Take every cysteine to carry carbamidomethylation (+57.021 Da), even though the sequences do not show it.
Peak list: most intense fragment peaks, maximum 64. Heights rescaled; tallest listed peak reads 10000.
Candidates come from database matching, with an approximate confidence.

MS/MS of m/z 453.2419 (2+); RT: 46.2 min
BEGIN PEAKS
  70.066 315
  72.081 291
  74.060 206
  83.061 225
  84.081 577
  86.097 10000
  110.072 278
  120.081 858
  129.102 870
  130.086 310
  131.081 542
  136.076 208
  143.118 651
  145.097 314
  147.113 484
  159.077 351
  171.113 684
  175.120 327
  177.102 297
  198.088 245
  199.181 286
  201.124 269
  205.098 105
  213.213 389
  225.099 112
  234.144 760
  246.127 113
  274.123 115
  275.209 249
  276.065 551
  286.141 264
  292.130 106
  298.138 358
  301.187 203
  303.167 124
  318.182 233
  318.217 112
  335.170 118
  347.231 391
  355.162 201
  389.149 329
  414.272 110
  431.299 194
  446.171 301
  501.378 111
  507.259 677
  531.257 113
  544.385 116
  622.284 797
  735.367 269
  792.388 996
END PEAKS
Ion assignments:
147.113 y1 +K
234.144 y2 +S
347.231 y3 +L
507.259 y4 +C
622.284 y5 +D
735.367 y6 +I
792.388 y7 +G
171.113 b2 +LG
129.102 y1-H2O
130.086 y1-NH3
143.118 a2
201.124 internal LS
246.127 internal CL-CO
274.123 internal CL
276.065 internal DC
286.141 internal GID
389.149 internal IDC
446.171 internal GIDC
84.081 imm(K-NH3)
86.097 imm(L/I)
Call: LGIDCLSK (confident, 99%)
Mods: only the fixed ones
Elemental formula: C38H68N10O13S
Error: +0.5 ppm
Explained intensity: 72%
Backbone bonds with an ion: 7 of 7
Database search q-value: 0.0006
Protein match: T-complex protein 1 subunit epsilon (DPMN_078867, A0A9D3YRZ6)
Residues the ladder does not order: none

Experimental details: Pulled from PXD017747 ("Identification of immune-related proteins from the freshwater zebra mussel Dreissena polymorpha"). Taxonomy: Dreissena polymorpha. Protease used: trypsin. Instrument of acquisition: Q Exactive HF.